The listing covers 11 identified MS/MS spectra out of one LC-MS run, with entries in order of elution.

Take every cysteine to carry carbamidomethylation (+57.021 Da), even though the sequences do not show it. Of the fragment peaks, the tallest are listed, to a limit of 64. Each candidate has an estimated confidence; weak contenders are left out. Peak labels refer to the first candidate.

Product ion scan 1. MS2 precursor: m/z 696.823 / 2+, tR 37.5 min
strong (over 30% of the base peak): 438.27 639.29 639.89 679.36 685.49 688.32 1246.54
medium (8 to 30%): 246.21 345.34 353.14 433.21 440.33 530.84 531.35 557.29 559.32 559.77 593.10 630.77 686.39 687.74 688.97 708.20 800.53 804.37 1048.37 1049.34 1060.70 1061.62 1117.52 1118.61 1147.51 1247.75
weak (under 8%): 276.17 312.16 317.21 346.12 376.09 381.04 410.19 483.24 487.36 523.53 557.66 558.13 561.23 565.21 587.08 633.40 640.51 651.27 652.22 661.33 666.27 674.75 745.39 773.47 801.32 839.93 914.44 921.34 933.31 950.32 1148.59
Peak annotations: y2 +VK 246.21; y3 +V 345.34; y5 +PD 557.29; y6 +K 685.49; y7 +D 800.53; y9 +PY 1060.70; y9(2+) 530.84; y10 +G 1117.52; y10(2+) 559.77; y11(2+) +C 639.29; b2 +DC 276.17; b5 +GPY 593.10; b6 +D 708.20; b8 +KP 933.31; b9 +D 1048.37; b10 +V 1147.51; b11 +V 1246.54; a5 565.21; prec-H2O(2+) 687.74; y6+i 686.39; b9+i 1049.34; y9+i 1061.62; y10+i 1118.61; b10+i 1148.59
Potential peptides: {"DCGPYDKPDVVK": "99%"}
Elemental formula: C60H93N15O21S
Order not fixed by the main ion series: P4-Y5

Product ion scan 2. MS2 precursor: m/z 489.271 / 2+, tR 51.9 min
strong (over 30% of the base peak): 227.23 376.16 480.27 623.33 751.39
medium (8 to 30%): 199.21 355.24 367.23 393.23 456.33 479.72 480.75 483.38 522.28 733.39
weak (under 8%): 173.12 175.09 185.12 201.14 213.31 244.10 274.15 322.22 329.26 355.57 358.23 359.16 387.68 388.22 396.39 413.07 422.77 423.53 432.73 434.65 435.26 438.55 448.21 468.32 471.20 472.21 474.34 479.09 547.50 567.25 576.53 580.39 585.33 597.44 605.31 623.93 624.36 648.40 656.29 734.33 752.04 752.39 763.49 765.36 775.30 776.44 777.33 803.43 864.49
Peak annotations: y1 +R 175.09; y2 +F 322.22; y3 +A 393.23; y4 +E 522.28; y5 +T 623.33; y6 +Q 751.39; y7 +L 864.49; y7(2+) 432.73; b2 +IL 227.23; b3 +Q 355.24; b4 +T 456.33; b5 +E 585.33; b6 +A 656.29; b7 +F 803.43; y5-H2O 605.31; y6-H2O 733.39; y6-H2O(2+) 367.23; b5-H2O 567.25; a2 199.21; y6(2+) or y3-NH3 376.16; prec-H2O(2+) 480.27
Potential peptides: {"ILQTEAFR": "99%"}
Elemental formula: C44H72N12O13
Order not fixed by the main ion series: none

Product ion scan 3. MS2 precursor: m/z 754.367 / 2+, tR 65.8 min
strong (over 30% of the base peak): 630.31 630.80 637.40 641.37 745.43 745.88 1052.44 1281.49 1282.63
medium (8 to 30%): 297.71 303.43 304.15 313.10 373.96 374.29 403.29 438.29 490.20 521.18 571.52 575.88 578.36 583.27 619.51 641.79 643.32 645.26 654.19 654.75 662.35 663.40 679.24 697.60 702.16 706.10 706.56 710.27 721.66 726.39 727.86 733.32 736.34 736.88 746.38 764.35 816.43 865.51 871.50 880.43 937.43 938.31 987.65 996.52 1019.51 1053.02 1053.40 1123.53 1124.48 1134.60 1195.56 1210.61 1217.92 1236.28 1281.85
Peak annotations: y2 +ER 304.15; y3 +V 403.29; y4 +S 490.20; y5 +F 637.40; y7 +QD 880.43; y8 +G 937.43; y9 +D 1052.44; y10 +A 1123.53; y11 +S 1210.61; y12 +A 1281.49; y12(2+) 641.37; b9 871.50; b5-H2O 438.29; prec-H2O(2+) 745.43; y8+i 938.31; y10+i 1124.48
Potential peptides: {"IIASADGQDFSVER": "99%"}
Elemental formula: C64H102N18O24
Order not fixed by the main ion series: Q8-D9, E13-R14

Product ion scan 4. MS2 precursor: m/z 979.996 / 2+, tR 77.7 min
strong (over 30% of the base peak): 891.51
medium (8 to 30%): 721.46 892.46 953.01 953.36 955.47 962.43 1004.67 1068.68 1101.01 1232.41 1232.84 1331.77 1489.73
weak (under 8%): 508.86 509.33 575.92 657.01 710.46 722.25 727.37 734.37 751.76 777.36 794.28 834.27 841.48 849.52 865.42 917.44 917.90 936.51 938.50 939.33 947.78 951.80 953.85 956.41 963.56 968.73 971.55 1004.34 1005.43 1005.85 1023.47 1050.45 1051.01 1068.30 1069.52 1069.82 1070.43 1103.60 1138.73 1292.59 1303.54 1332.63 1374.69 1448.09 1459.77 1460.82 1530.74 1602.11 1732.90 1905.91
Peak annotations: y8 794.28; y9 +P 891.51; y10 +L 1004.67; y11 +V 1103.60; y12 +E 1232.84; y13 +V 1331.77; y14 +Q 1459.77; y15 +A 1530.74; b7 727.37; b9 +EV 955.47; b10 +L 1068.68; y8-NH3 777.36; y14-H2O(2+) 721.46; b7-NH3 710.46; b9-NH3 938.50; y9+i 892.46; b9-NH3+i 939.33; b9+i 956.41; b10+i 1069.52
Potential peptides: {"VQNSAQVEVLPAGGSAFER": "90%"}
Elemental formula: C84H135N25O29
Order not fixed by the main ion series: V1-S4, A12-R19

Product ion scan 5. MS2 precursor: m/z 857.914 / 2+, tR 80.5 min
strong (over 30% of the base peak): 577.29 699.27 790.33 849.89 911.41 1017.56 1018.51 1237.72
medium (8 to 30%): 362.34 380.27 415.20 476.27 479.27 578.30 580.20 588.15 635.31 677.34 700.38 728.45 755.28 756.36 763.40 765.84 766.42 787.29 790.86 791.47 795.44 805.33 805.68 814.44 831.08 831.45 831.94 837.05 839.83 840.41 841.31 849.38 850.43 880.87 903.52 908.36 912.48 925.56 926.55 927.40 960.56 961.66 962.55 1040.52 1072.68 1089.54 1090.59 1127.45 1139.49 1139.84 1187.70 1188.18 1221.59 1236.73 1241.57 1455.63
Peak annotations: y3 +NTK 362.34; y4 +N 476.27; y5 +T 577.29; y7 +NV 790.33; y8 +I 903.52; y9 +G 960.56; y10 +E 1089.54; y11 +F 1236.73; b3 +YSE 380.27; b4 +V 479.27; b6 +FE 755.28; b8 +GI 925.56; b11-H2O 1221.59; prec-NH3(2+) 849.89
Potential peptides: {"YSEVFEGINVTNNTK": "99%"}
Elemental formula: C75H115N19O27
Order not fixed by the main ion series: Y1-E3, N9-V10, N13-K15

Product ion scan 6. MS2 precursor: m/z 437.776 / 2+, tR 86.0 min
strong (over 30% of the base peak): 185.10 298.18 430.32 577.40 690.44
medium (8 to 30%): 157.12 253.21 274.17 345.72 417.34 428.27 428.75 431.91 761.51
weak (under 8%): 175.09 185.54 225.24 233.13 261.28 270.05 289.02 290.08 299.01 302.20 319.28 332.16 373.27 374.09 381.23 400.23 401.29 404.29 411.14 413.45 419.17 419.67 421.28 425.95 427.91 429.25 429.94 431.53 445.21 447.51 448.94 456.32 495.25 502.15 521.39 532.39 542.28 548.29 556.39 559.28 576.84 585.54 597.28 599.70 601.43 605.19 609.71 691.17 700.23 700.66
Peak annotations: y1 +R 175.09; y2 +V 274.17; y3 +V 373.27; y4 +G 430.32; y5 +F 577.40; y6 +L 690.44; y6(2+) 345.72; y7 +A 761.51; b2 +IA 185.10; b3 +L 298.18; b4 +F 445.21; b5 +G 502.15; b6 +V 601.43; a4 417.34; a2 or y1-H2O 157.12; prec-H2O(2+) 428.75
Potential peptides: {"IALFGVVR": "99%"}
Elemental formula: C42H71N11O9
Order not fixed by the main ion series: none

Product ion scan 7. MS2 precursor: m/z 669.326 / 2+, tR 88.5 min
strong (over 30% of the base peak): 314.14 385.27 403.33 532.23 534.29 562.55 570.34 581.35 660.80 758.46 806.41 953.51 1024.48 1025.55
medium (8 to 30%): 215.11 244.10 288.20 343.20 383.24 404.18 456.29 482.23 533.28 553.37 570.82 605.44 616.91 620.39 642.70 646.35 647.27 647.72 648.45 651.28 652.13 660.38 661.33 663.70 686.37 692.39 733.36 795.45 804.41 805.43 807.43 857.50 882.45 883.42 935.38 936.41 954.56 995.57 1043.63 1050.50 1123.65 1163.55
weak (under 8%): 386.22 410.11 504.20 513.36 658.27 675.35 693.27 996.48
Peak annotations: y2 +LR 288.20; y3 +D 403.33; y4 +M 534.29; y5 +A 605.44; y6 +S 692.39; y7 +N 806.41; y8 +F 953.51; y9 +A 1024.48; y10 +V 1123.65; y10(2+) 562.55; b2 +DV 215.11; b3 +V 314.14; b4 +A 385.27; b5 +F 532.23; b6 +N 646.35; b7 +S 733.36; b8 +A 804.41; b9 +M 935.38; b10 +D 1050.50; b11 +L 1163.55; y6-NH3 675.35; prec-H2O(2+) 660.80; y3+i 404.18; b5+i 533.28; b6+i 647.27; y6+i 693.27; y7+i 807.43; y8+i 954.56; y9+i 1025.55
Potential peptides: {"DVVAFNSAMDLR": "99%"}
Elemental formula: C57H92N16O19S
Order not fixed by the main ion series: D1-V2

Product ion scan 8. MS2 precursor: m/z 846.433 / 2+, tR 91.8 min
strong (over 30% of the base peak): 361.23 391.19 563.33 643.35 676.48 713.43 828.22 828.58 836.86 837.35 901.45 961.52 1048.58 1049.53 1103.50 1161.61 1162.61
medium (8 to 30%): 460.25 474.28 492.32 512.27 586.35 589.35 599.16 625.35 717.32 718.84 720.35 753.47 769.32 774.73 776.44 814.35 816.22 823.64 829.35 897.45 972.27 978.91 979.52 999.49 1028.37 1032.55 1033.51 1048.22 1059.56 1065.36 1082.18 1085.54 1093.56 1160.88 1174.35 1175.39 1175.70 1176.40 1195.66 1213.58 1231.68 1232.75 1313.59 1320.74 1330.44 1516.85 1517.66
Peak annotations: y3 +PFK 391.19; y4 +T 492.32; y5 +A 563.33; y6 +I 676.48; y10 1059.56; y11 +T 1160.88; y12 +C 1320.74; y4-H2O 474.28; b9-NH3 999.49; prec-H2O(2+) 837.35
Potential peptides: {"EIECTNVGIIATPFK": "99%"}
Elemental formula: C75H122N18O24S
Order not fixed by the main ion series: E1-E3, N6-I9, P13-K15

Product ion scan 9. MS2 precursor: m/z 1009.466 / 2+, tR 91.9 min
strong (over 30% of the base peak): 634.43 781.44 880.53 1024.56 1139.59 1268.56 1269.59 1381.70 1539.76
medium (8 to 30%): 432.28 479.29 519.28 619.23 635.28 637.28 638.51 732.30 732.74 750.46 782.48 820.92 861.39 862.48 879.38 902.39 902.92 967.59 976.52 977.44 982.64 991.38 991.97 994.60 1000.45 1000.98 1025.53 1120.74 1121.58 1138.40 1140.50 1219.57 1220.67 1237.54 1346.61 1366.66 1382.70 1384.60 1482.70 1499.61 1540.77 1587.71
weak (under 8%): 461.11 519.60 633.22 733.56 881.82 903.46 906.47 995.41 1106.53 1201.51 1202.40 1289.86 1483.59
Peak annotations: y4 432.28; y5 +S 519.28; y6 +D 634.43; y7 +F 781.44; y8 +V 880.53; y9 +S 967.59; y10 +G 1024.56; y11 +D 1139.59; y12 +E 1268.56; y13 +L 1381.70; y14 +T 1482.70; y15 +G 1539.76; y16(2+) +T 820.92; y17(2+) +Y 902.39; b4 479.29; b6 +GT 637.28; b7 +L 750.46; b8 +E 879.38; b9 +D 994.60; b11 +GS 1138.40; b12 +V 1237.54; b13 +F 1384.60; b14 +D 1499.61; b4-H2O 461.11; b6-H2O 619.23; b8-H2O 861.39; b9-H2O 976.52; b12-H2O 1219.57; b13-H2O 1366.66; prec-H2O(2+) 1000.45; y6+i 635.28; y7+i 782.48; b9-H2O+i 977.44; b9+i 995.41; y10+i 1025.53; y11+i 1140.50; b12-H2O+i 1220.67; y12+i 1269.59; y13+i 1382.70; y14+i 1483.59; y15+i 1540.77
Potential peptides: {"VDYTGTLEDGSVFDSSVAR": "99%"}
Elemental formula: C86H132N22O34
Order not fixed by the main ion series: V1-D2, S16-R19

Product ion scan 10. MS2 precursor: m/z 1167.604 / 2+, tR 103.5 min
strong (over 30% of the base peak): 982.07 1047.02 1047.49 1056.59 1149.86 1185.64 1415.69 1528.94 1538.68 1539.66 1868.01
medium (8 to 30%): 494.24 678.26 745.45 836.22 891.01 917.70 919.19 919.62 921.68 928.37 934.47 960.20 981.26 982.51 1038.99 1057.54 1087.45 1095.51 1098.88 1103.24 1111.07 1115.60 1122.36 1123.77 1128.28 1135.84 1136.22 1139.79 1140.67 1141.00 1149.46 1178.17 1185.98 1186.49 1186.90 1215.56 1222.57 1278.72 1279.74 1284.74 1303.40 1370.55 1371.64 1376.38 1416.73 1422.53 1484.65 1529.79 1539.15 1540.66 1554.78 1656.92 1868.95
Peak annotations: y7 745.45; y10 +PTI 1056.59; y11 +E 1185.64; y12 +V 1284.74; y13 +M 1415.69; y14 +I 1528.94; y16 +GA 1656.92; y18 +PN 1868.01; y18(2+) 934.47; y20(2+) +PQ 1047.02; b7 678.26; b10 +GAI 919.62; b13 +MVE 1278.72; y10+i 1057.54; b13+i 1279.74; y13+i 1416.73; y14+i 1529.79; y18+i 1868.95
Potential peptides: {"AGIPQPNGAIMVEPTIDVADVAR": "90%"}
Elemental formula: C101H168N28O33S
Order not fixed by the main ion series: A1-I3, P4-Q5, P6-N7, G8-A9, P14-I16, D17-R23

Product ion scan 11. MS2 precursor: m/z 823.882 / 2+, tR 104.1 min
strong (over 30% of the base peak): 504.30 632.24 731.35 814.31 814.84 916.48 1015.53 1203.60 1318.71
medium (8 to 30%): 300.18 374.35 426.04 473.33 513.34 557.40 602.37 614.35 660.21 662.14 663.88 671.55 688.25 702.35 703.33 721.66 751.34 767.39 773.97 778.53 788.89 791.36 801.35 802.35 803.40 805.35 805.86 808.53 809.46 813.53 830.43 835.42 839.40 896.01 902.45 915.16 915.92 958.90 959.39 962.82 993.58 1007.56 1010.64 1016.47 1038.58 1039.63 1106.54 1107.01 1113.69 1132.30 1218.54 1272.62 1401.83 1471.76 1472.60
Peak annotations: y4 504.30; y5 +Q 632.24; y6 +V 731.35; y7 +V 830.43; y8 +E 959.39; y9 +F 1106.54; y10 +P 1203.60; y10(2+) 602.37; y11 +D 1318.71; y12(2+) +S 703.33; y14(2+) +GA 767.39; b7 688.25; b9 +EV 916.48; b10 +V 1015.53; b12 +QE 1272.62; b14 +EA 1472.60; y5-H2O 614.35; b5-H2O 426.04; a6 513.34; prec-H2O(2+) 814.84; b10+i 1016.47
Potential peptides: {"[Acetyl]-AGASDPFEVVQEEAR": "99%"}
Elemental formula: C70H107N19O27
Order not fixed by the main ion series: G2-A3, E13-A14

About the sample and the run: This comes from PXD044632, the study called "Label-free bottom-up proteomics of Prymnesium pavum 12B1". The biological source of the sample is Prymnesium parvum. Experimental condition: strain: 12B1; material: lyophilized cell pellet; extract: tryptic peptides (urea/SDS lysate). Protease for the digest: trypsin. Mass spectrometer: Orbitrap Fusion. Fragmentation method: CID. Expect fragment mass errors of up to 0.5 m/z.